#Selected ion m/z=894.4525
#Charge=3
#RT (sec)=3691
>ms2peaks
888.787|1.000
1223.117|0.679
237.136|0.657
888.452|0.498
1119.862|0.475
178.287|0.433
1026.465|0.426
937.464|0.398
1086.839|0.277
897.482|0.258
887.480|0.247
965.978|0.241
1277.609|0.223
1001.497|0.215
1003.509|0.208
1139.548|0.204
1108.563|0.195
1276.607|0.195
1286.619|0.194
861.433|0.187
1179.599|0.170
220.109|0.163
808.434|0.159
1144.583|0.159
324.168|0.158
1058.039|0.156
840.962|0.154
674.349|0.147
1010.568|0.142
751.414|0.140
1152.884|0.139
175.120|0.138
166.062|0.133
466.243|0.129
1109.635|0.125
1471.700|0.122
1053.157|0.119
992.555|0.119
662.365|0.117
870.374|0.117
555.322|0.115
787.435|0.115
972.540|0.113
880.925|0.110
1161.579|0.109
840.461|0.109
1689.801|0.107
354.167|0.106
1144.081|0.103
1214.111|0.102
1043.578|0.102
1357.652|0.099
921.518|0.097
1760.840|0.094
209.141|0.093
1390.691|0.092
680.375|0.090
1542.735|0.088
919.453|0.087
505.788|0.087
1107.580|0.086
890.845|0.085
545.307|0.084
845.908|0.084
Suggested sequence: VHSAATIAGIAFANAFLGVC(+57.02)HSMAHK
ID confidence: 0.99
Not ruled out: none close
Molecular formula: C119H185N35O32S2
Error: -0.4 ppm
Matched intensity: 60%
Protein: Bifunctional aldehyde-alcohol dehydrogenase AdhE (adhE, P0A9Q8)
Position in protein: 703-728
Organism: Escherichia coli
Stretches of unproven order: G18-V19, C20-K26
Peak identities:
a2	209.141
b2	237.136
b3	324.168
b5	466.243
b7-H2O	662.365
b7	680.375
b8	751.414
b9	808.434
y25 3+	861.433
y7	870.374
y16 2+	880.925
precursor-H2O 3+	888.452
precursor-NH3 3+	888.787
b10	921.518
y17 2+	937.464
y18 2+	965.978
b11	992.555
y19 2+	1001.497
y9	1026.465
y20 2+	1058.039
y21 2+	1108.563
y10	1139.548
y22 2+	1144.081
y22 2+ 13C	1144.583
y23 2+	1179.599
y24-H2O 2+	1214.111
y24 2+	1223.117
y11	1286.619
y12	1357.652
y13	1471.700
y14	1542.735
y15	1689.801
y16	1760.840

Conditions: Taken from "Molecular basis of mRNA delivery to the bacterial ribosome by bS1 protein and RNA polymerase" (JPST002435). Species: Escherichia coli. The sample: fraction: peptide SEC fraction 7. The proteins had been digested by trypsin. MS/MS on Orbitrap Fusion Lumos, fragmentation by HCD.